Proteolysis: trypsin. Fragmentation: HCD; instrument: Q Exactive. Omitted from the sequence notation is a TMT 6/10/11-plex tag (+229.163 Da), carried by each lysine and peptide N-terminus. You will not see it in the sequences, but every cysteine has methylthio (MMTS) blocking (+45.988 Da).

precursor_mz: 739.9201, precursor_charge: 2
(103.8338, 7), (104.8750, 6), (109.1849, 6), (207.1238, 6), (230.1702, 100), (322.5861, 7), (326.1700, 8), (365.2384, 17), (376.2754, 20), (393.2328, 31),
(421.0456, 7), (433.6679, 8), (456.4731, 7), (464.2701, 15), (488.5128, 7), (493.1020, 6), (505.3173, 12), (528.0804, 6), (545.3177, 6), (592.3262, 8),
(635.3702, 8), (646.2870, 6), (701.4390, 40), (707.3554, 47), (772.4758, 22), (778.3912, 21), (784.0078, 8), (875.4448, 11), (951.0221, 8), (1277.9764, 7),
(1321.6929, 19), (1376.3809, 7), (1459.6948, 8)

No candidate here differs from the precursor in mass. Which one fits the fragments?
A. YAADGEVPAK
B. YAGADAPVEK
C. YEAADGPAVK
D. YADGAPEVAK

It is B, YAGADAPVEK. Matched b and y ions: 5 for A, 10 for B, 2 for C and 5 for D.

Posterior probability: 0.99
Ions assigned: tag ion 230.1702; internal-PVE 326.1700; a1 365.2384; y1 376.2754; b1 393.2328; b2 464.2701; y2 505.3173; b4 592.3262; y4 701.4390; b5 707.3554; y5 772.4758; b6 778.3912; b7 875.4448